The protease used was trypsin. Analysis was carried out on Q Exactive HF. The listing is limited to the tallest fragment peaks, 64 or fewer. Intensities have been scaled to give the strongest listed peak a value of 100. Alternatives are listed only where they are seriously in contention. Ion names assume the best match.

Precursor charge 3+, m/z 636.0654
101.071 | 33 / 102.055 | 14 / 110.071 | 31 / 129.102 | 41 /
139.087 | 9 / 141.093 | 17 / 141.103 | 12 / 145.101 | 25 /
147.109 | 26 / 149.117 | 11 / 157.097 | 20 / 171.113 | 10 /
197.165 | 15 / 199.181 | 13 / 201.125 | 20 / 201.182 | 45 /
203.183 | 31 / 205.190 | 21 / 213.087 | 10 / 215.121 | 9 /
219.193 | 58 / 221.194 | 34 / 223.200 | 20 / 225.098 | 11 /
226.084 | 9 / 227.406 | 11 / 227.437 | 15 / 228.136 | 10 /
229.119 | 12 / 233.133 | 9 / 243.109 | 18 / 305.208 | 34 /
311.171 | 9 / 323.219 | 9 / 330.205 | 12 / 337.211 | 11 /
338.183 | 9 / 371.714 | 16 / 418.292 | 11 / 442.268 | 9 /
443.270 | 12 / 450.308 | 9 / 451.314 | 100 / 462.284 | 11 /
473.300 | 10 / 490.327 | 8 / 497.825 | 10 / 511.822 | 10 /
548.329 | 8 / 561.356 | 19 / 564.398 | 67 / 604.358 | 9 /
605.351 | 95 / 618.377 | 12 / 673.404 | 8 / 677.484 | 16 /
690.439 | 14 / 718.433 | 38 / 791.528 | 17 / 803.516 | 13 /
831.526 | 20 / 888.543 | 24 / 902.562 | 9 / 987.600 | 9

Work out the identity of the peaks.
y1 (451.314) | b3 (605.351) | y2 (564.398) | b4 (718.433) | Imm-Q (101.071) | b6 (888.543) | b5 (831.526) | y4 (791.528) | y3 (677.484) | a4 (690.439) | b2-NH3 (473.300) | y5-NH3 (902.562) | b7 (987.600) | b2 (490.327)

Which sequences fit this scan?
GK[+304.2054]DLIGVQNLLK[+304.2054]
Est. probability: 99%

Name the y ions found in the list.
y1, y2, y3 and y4.

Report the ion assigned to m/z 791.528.
It is y4 at m/z 791.528: the last 4 residues (NLLK), charge 1+.

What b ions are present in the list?
b2, b3, b4, b5, b6 and b7.

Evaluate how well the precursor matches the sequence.
Calculated m/z 636.0697 implies an error of -6.8 ppm.